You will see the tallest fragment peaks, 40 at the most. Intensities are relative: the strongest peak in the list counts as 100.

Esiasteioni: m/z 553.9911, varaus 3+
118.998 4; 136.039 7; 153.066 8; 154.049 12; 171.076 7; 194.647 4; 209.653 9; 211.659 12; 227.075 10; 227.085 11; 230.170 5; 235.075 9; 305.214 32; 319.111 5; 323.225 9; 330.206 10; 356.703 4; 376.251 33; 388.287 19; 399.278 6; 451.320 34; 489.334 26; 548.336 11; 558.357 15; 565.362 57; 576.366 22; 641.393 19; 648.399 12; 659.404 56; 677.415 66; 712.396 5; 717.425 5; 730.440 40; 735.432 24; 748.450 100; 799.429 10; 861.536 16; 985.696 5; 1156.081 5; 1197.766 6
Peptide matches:
#1 (+304.21)-AISTALSM(+15.99)NK(+304.21), probability 99%
Mods: a TMTpro tag on the N-terminus, oxidation on M8 and a TMTpro tag on K10 | Explained intensity: 76% | Cleavages seen: 9 of 9 | Measured neutral mass: 1658.951 Da
Peak labels: 235.075 int. SM(+15.99), 305.214 intact tag, 356.703 y3 2+, 376.251 b1, 451.320 y1, 489.334 b2, 548.336 y2-NH3, 558.357 b3-H2O, 565.362 y2, 576.366 b3, 648.399 y3-CH4SO, 659.404 b4-H2O, 677.415 b4, 712.396 y3, 730.440 b5-H2O, 735.432 y4-CH4SO, 748.450 b5, 799.429 y4, 861.536 b6

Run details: Protein cleavage by trypsin. The measurements were made on Orbitrap Exploris 480. The peak lists were processed by MaxQuant, which moves fragments of known charge to their 1+ m/z.